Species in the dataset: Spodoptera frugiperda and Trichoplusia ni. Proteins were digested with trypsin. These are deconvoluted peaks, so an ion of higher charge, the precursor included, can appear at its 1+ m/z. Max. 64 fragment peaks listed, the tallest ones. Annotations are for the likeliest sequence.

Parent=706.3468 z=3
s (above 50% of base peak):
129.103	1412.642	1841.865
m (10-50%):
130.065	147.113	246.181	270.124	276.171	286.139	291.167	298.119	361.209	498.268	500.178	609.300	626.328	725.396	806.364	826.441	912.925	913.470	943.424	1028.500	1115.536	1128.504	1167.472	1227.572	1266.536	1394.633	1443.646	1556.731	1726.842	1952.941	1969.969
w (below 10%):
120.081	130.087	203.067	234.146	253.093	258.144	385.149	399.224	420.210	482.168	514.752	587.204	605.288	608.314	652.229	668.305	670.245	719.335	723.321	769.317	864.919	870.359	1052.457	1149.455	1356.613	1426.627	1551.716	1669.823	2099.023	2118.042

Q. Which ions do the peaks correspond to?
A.
  147.113 y1
  234.146 y2
  291.167 y3
  420.210 y4
  605.288 y6
  719.335 y7
  806.364 y8
  943.424 y9
  1128.504 y11
  1227.572 y12
  1356.613 y13
  1443.646 y14
  1556.731 y15
  1669.823 y16
  1726.842 y17
  1841.865 y18
  1969.969 y19
  276.171 b2
  129.103 y1-H2O
  130.087 y1-NH3
  1426.627 y14-NH3
  912.925 y18-NH3(2+)
  286.139 internal N[Deamidated]GL
  399.224 internal N[Deamidated]GLI
  120.081 F immonium

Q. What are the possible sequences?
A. FKN[Deamidated]GLISEVGQHSNNAEGSK [0.95]

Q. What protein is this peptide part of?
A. protein-serine/threonine phosphatase (LOC113505975, A0A7E5WWV2, Trichoplusia ni), residues 627 to 646.